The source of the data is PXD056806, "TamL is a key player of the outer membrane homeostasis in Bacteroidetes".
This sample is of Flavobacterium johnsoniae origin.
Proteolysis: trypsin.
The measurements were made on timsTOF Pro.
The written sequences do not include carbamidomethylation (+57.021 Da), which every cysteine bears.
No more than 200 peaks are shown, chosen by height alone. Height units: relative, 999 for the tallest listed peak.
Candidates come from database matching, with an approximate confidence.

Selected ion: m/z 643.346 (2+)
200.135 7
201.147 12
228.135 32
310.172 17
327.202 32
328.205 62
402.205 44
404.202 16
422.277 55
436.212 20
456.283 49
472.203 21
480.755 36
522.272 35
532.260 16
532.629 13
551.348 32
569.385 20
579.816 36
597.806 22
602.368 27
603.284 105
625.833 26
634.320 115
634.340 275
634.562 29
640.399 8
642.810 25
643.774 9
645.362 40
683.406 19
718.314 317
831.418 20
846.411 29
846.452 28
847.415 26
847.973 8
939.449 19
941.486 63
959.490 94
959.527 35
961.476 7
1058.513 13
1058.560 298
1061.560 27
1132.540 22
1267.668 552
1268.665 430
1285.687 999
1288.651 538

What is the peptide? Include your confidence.
1) QVVLKDAENNR (0.99)

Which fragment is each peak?
200.135 → a2
228.135 → b2
310.172 → b3-NH3
327.202 → b3
422.277 → b4-H2O
456.283 → int(VLKD)
551.348 → b5-NH3
603.284 → y5
634.340 → precursor-H2O(2+)
683.406 → b6
718.314 → y6
846.411 → y7
847.415 → y7 13C
941.486 → y8-H2O
959.490 → y8
1058.560 → y9
1285.687 → precursor

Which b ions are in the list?
b2, b3 and b6.

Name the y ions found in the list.
y5, y6, y7, y8 and y9.

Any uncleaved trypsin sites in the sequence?
The count is 1, after K5.

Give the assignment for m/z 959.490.
The m/z 959.490 peak is y8, meaning the last 8 residues (LKDAENNR), charge 1+.